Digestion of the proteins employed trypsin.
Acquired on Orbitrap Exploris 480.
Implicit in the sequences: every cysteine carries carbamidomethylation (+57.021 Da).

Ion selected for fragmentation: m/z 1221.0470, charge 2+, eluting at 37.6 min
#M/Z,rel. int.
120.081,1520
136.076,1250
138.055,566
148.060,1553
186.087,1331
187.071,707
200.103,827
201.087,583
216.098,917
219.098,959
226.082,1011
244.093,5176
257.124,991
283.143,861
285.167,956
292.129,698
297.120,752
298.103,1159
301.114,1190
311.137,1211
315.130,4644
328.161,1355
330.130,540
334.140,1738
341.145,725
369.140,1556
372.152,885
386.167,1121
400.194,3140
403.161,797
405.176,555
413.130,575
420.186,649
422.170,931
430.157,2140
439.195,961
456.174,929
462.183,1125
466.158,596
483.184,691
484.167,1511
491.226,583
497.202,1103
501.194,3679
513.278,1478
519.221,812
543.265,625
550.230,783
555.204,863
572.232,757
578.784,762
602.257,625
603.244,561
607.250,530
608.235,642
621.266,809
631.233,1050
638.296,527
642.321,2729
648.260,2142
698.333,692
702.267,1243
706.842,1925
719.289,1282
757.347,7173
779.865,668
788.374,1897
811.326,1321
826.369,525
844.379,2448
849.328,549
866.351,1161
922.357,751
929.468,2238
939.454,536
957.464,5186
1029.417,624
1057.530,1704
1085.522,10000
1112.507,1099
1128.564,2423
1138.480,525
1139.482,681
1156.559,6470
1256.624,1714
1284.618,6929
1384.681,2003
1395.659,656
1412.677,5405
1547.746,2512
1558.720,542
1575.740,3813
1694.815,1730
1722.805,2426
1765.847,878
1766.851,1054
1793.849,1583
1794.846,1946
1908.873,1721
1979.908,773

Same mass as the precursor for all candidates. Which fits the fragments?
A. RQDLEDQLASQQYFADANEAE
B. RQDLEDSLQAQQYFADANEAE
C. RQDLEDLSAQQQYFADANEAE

B, sequence RQDLEDSLQAQQYFADANEAE. Matching b and y ions: 22 for A, 25 for B and 23 for C.

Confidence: confident
Labelled peaks: 120.081 [F immonium], 136.076 [Y immonium], 148.060 [y1], 186.087 [int(AN)], 187.071 [int(AD)], 200.103 [int(QA)], 201.087 [y2-H2O], 216.098 [int(QD-CO)], 219.098 [y2], 244.093 [int(QD)], 257.124 [int(QQ)], 283.143 [int(YF-CO)], 285.167 [b2], 292.129 [int(QY)], 297.120 [int(ANE-H2O)], 301.114 [int(DAN)], 311.137 [int(YF)], 315.130 [int(ANE)], 328.161 [int(QAQ)], 330.130 [y3-H2O], 334.140 [int(FAD)], 372.152 [int(ADAN)], 386.167 [int(ANEA)], 400.194 [b3], 405.176 [int(FADA)], 420.186 [int(QQY)], 430.157 [int(DANE)], 439.195 [int(QYF)], 462.183 [y4], 491.226 [int(AQQY)], 497.202 [int(YFAD)], 513.278 [b4], 578.784 [b10^2], 642.321 [b5], 698.333 [b12-NH3^2], 706.842 [b12^2], 719.289 [y7], 757.347 [b6], 779.865 [b13-NH3^2], 788.374 [b13^2], 826.369 [b7-H2O], 844.379 [b7], 849.328 [y8-NH3], 866.351 [y8], 929.468 [a8], 939.454 [b8-H2O], 957.464 [b8], 1029.417 [y9], 1057.530 [a9], 1085.522 [b9], 1128.564 [a10], 1156.559 [b10], 1256.624 [a11], 1284.618 [b11], 1384.681 [a12], 1395.659 [b12-NH3], 1412.677 [b12], 1547.746 [a13], 1558.720 [b13-NH3], 1575.740 [b13], 1694.815 [a14], 1722.805 [b14], 1765.847 [a15], 1766.851 [a15 iso1], 1793.849 [b15], 1794.846 [b15 iso1], 1908.873 [b16], 1979.908 [b17]